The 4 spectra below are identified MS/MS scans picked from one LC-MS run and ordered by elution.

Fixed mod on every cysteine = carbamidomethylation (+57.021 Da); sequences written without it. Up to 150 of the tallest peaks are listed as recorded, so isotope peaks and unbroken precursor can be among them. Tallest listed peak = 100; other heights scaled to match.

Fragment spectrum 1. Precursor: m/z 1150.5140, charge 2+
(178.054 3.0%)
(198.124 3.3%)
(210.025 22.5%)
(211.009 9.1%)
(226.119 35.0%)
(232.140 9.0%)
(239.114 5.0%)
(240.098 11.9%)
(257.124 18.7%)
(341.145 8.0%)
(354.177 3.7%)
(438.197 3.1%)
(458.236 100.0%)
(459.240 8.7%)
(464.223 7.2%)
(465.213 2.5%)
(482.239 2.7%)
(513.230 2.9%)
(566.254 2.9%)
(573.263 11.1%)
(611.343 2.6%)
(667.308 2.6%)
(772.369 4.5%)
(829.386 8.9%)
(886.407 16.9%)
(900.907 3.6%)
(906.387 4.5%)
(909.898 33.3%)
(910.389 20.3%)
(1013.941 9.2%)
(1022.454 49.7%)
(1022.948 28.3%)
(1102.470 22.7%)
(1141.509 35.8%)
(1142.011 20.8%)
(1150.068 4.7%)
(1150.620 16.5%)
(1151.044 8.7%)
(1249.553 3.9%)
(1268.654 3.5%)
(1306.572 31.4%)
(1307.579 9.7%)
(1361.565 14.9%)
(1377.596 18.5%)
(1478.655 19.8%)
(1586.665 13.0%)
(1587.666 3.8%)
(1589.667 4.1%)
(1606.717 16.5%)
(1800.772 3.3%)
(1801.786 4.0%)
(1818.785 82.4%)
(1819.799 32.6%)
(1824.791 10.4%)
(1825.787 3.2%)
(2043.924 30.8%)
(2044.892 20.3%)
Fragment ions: 232.14: y2 +GR | 458.24: y4 +PE | 573.26: y5 +D | 772.37: y8 +GAA | 829.39: y9 +G | 886.41: y10 +G | 1102.47: y12 +SE | 1249.55: y13 +F | 1306.57: y14 +G | 1377.60: y15 +A | 1478.66: y16 +T | 1606.72: y17 +Q | 1818.79: y19 +PD | 909.90: y19²⁺ | 2043.92: y21 +PQ | 1022.45: y21²⁺ | 257.12: b2 +QQ | 354.18: b3 +P | 482.24: b4 +Q | 1589.67: y17-NH3 | 1800.77: y19-H2O | 900.91: y19-H2O²⁺ | 1013.94: y21-NH3²⁺ | 239.11: b2-H2O | 240.10: b2-NH3 | 464.22: b4-H2O | 465.21: b4-NH3 | 906.39: b8-NH3 | 1824.79: b19-H2O | 1141.51: parent-H2O²⁺ | 198.12: QP-CO internal | 226.12: QP internal | 341.15: QPD internal | 438.20: PQPD internal | 513.23: PDQTA internal | 566.25: PQPDQ internal | 667.31: PQPDQT internal | 459.24: y4+i | 1022.95: y21²⁺+i | 1142.01: parent-H2O²⁺+i | 1307.58: y14+i | 1801.79: y19-H2O+i | 1819.80: y19+i | 1825.79: b19-H2O+i
Putative IDs:
1) QQPQPDQTAGFSEGGGAADPEGR (prob. 99%)
Mods: none
Calculated monoisotopic mass: 2299.0101 Da
Bonds covered: 15 of 22
Protein match: ATPase family AAA domain-containing protein 3A homolog (bor, Q9VEX6)

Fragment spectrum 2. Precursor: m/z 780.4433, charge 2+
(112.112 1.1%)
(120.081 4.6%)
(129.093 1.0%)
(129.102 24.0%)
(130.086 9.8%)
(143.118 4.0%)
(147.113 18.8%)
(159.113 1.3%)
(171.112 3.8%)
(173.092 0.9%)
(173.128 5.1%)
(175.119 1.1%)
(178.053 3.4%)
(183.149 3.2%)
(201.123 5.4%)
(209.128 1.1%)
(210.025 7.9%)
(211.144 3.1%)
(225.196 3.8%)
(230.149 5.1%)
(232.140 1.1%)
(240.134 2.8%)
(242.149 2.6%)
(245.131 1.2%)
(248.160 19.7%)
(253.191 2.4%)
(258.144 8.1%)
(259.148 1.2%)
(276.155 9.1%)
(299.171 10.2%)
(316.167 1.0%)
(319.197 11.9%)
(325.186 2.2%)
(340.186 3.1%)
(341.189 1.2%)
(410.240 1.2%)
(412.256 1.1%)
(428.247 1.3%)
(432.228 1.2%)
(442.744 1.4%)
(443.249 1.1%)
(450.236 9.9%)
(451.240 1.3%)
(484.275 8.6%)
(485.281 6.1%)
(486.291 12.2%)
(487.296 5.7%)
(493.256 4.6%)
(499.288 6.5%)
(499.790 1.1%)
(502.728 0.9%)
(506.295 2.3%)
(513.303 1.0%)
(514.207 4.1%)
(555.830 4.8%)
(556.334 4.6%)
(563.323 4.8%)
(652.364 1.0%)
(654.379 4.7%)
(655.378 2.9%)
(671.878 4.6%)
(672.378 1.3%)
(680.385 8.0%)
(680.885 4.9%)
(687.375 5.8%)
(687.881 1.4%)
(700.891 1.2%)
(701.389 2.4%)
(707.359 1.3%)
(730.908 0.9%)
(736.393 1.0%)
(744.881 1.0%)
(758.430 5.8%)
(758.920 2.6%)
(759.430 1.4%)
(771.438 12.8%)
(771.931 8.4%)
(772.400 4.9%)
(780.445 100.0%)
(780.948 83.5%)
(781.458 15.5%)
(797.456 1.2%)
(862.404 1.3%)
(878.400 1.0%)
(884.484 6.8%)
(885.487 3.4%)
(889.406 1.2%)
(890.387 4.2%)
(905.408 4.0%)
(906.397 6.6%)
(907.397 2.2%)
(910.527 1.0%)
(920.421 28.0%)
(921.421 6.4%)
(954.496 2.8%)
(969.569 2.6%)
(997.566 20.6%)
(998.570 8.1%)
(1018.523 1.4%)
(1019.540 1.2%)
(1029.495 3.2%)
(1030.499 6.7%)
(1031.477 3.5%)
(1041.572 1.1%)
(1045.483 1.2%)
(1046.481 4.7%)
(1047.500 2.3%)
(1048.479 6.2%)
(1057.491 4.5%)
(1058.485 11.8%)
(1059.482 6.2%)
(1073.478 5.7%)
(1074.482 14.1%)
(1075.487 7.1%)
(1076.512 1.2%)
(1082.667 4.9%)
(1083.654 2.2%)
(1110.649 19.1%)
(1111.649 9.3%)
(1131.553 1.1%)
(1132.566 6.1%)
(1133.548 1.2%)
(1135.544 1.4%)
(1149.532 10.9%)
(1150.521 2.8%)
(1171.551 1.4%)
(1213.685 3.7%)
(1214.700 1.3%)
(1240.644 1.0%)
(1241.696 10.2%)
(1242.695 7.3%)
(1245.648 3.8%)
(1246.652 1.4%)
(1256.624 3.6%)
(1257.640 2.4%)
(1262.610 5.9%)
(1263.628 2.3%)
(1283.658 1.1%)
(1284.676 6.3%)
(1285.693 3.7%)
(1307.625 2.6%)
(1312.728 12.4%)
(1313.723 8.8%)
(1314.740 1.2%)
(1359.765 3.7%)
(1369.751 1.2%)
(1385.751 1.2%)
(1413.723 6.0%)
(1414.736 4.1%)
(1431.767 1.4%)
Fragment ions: 147.11: y1 +K | 248.16: y2 +T | 319.20: y3 +A | 450.24: y4 +M | 563.32: y5 +I | 1359.77: y12 | 680.39: y12²⁺ | 730.91: y13²⁺ +T | 201.12: b2 +VT | 884.48: b8 | 442.74: b8²⁺ | 997.57: b9 +I | 499.29: b9²⁺ | 1110.65: b10 +I | 555.83: b10²⁺ | 1241.70: b11 +M | 1312.73: b12 +A | 129.10: y1-H2O | 130.09: y1-NH3 | 230.15: y2-H2O | 432.23: y4-H2O | 671.88: y12-NH3²⁺ | 173.13: a2 | 969.57: a9 | 771.44: parent-H2O²⁺ | 780.45: parent²⁺ | 316.17: IMA internal | 443.25: b8²⁺+i | 451.24: y4+i | 499.79: b9²⁺+i | 556.33: b10²⁺+i | 672.38: y12-NH3²⁺+i | 680.89: y12²⁺+i | 780.95: parent²⁺+i | 885.49: b8+i | 998.57: b9+i | 1111.65: b10+i | 1242.70: b11+i | 1313.72: b12+i
Putative IDs:
1) VTPSRTEIIIMATK (prob. 99%)
Mods: none
Calculated monoisotopic mass: 1558.8753 Da
Bonds covered: 8 of 13

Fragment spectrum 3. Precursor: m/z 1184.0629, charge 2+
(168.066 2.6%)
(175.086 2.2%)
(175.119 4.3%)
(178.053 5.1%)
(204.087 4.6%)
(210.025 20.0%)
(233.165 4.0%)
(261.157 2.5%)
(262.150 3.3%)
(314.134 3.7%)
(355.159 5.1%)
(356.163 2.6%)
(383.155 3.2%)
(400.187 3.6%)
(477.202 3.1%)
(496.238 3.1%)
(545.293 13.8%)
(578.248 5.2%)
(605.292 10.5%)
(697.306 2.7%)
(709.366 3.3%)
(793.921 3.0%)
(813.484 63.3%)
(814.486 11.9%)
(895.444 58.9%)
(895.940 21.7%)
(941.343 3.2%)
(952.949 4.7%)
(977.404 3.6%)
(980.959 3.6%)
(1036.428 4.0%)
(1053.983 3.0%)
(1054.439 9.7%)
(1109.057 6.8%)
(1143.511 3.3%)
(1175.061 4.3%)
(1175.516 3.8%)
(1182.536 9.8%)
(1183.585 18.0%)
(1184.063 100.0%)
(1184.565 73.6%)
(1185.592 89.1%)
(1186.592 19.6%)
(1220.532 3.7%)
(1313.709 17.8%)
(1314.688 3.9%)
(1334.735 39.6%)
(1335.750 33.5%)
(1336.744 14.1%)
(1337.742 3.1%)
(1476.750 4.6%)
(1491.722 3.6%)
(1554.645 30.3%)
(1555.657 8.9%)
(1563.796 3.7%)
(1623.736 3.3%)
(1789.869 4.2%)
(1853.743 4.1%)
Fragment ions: 175.12: y1 +R | 262.15: y2 +S | 813.48: y7 | 1313.71: y11 | 1476.75: y12 +Y | 1563.80: y13 +S | 1789.87: y15 +PE | 895.44: y15²⁺ | 952.95: y16²⁺ +D | 1053.98: y18²⁺ +SD | 261.16: b2 +FL | 578.25: b5 +SDD | 1054.44: b9 | 1554.65: b13 | 1036.43: b9-H2O | 233.17: a2 | 1175.06: parent-H2O²⁺ | 1184.06: parent²⁺ | 314.13: PES internal | 605.29: PESYK internal | 814.49: y7+i | 895.94: y15²⁺+i | 1184.57: parent²⁺+i | 1555.66: b13+i
Putative IDs:
1) FLSDDPESYKPCDPEIIVSR (prob. 90%)
Mods: only the fixed ones
Calculated monoisotopic mass: 2366.1100 Da
Bonds covered: 9 of 19
Protein match: Spectrin beta chain (beta-Spec, Q00963)

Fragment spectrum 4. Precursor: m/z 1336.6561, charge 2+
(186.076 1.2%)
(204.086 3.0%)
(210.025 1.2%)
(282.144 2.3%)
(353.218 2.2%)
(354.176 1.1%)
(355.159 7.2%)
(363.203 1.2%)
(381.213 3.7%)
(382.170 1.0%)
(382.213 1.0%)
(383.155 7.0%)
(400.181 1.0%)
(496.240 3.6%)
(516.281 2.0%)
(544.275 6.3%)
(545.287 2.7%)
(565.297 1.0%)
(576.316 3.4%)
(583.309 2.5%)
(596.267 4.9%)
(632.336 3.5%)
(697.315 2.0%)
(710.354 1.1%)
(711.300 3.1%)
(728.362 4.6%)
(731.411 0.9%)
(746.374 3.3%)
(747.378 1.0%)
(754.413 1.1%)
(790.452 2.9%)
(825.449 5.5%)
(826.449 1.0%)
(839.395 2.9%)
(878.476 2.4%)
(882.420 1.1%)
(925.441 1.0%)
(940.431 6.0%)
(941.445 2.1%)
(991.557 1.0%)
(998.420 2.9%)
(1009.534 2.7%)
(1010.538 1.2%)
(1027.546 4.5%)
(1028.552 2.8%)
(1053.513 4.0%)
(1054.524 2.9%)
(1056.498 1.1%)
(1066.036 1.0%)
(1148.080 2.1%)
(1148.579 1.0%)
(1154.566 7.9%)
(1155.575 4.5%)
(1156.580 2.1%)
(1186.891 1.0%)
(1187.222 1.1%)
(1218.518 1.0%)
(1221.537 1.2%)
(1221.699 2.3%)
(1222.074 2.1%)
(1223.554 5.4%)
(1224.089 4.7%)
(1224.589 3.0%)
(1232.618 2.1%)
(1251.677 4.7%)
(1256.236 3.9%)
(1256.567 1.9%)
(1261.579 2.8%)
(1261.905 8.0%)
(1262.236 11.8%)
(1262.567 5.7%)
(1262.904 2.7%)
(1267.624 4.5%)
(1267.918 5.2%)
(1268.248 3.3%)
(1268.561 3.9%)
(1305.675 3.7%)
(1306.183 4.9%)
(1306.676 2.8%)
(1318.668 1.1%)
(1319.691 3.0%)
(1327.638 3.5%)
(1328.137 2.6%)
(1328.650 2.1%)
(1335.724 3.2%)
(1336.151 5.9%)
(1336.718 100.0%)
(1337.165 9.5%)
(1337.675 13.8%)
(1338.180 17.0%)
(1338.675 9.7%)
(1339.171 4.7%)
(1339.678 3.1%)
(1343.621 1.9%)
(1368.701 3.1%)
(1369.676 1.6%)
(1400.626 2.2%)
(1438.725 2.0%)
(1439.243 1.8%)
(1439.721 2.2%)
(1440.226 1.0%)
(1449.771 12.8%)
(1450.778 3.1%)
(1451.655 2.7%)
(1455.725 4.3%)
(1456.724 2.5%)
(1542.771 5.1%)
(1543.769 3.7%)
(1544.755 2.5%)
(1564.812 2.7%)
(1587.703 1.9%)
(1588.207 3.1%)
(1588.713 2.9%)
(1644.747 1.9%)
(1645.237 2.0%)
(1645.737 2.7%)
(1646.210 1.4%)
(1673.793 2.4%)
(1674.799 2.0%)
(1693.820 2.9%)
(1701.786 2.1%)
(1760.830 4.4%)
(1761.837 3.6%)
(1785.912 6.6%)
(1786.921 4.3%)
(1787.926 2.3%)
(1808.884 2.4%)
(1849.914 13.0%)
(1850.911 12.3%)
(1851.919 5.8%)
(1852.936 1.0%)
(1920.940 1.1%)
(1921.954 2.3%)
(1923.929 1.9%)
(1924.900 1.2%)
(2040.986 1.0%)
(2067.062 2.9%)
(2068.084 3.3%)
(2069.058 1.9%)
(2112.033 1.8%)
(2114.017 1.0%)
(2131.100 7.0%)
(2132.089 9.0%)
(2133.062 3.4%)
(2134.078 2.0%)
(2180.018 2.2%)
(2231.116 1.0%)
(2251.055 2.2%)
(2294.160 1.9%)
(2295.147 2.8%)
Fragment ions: 632.34: y5 | 731.41: y6 +V | 878.48: y7 +F | 991.56: y8 +L | 1251.68: y10 +PY | 1449.77: y12 +PT | 1564.81: y13 +D | 1693.82: y14 +E | 1808.88: y15 +D | 2180.02: y18 +NQE | 2251.06: y19 +A | 1224.09: y21²⁺ +PV | 1223.55: b11 | 2040.99: b18 | 1923.93: b17-H2O | 1924.90: b17-NH3 | 1224.59: y21²⁺+i | 1450.78: y12+i
Putative IDs:
1) PKPVANQEDEDPTPYLFVSLEQR (prob. 90%)
Mods: none
Calculated monoisotopic mass: 2671.3130 Da
Bonds covered: 12 of 22

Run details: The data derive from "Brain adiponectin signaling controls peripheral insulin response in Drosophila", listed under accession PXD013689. Material from Drosophila melanogaster was analysed. Sample details: material: whole larvae lysate; extract: anti-Myc immunoprecipitation. The digest was prepared with trypsin. MS used: Q Exactive.